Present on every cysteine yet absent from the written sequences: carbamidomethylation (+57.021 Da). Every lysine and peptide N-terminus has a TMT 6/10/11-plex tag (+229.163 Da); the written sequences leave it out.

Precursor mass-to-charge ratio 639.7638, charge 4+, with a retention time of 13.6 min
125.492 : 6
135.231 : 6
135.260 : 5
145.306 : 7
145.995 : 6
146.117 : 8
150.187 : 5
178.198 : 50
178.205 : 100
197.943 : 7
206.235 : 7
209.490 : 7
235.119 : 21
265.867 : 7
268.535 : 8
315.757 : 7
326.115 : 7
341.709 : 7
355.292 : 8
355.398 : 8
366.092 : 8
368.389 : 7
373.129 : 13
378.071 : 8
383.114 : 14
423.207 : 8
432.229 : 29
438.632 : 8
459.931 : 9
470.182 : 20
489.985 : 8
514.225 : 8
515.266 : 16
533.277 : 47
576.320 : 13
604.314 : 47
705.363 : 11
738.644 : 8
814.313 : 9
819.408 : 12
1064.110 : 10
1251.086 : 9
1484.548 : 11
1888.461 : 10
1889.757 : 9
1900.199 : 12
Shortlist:
* SDTATGGECTGHDSHSQEPHGC - 90%
Modifications: only the fixed ones
Chemical formula: C96[13C]4H151N32[15N]O42S2
Calculated mass: 2555.0240 Da
Share of listed intensity explained: 33%
Bond coverage: 8 of 21
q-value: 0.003
Protein's organism: Mus musculus
Observed mass: 2555.026 Da
Specificity: one end was not made by the enzyme
Stretches of unproven order: S1-D2, E8-H15, S16-E18, H20-C22
Peak labels: y_3 (373.13), b_2 (432.23), y_4 (470.18), b_3-18 (515.27), b_3 (533.28), a_4 (576.32), b_4 (604.31), b_5 (705.36), y_7 (814.31), b_7 (819.41)

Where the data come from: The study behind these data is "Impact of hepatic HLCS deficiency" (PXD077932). organism=Mus musculus. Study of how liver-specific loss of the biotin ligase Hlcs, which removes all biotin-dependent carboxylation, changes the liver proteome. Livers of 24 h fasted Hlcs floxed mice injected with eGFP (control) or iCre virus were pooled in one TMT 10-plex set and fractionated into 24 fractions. The sample: run type: fraction series; material: liver; genotype: Hlcs floxed; time: 24 h fasted; tmt mix: eGFP-injected control and iCre-injected Hlcs liver knockout; fraction: 12. Proteolysis: trypsin. Fragmentation was carried out by HCD, with Orbitrap Fusion Lumos as the instrument.